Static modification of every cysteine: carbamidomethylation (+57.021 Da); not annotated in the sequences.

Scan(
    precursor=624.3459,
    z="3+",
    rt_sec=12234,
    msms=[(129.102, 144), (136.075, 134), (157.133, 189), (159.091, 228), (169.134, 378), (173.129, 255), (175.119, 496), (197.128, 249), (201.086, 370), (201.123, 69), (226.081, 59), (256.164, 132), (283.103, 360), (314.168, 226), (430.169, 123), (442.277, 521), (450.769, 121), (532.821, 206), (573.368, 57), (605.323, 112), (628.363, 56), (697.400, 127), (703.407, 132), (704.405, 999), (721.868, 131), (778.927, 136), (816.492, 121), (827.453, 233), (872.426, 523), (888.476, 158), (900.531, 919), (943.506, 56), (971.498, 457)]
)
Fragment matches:
ion	m/z
y1 +R	175.119
y5	573.368
y6 +M	704.405
y8 +PV	900.531
y8^2	450.769
b7	872.426
b8 +V	971.498
internal VP-CO	169.134
internal LS-CO	173.129
internal VP	197.128
internal LS	201.123
imm. W	159.091
Match: ELREWSAVPVMVLSVR, probability 0.90
Molecular formula: C84H139N23O23S
Intensity explained: 56%
Bond coverage: 5 of 15
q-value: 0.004
Protein match: Two-component system DNA-binding response activator KdpE (kdpE, Q88FE0)
Species: Pseudomonas putida
Stretches of unproven order: E1-A7, P9-V10, V12-V15

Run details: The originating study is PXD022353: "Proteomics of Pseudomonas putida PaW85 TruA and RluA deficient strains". The origin of the sample is Pseudomonas putida KT2440. Sample conditions: strain: PaW85 (KT2440 isogenic); material: whole cells; genotype: wild type; medium: M9 glucose + casamino acids; time: mid-log phase. Proteins were subjected to digestion with trypsin. Mass spectrometer used: LTQ Orbitrap XL.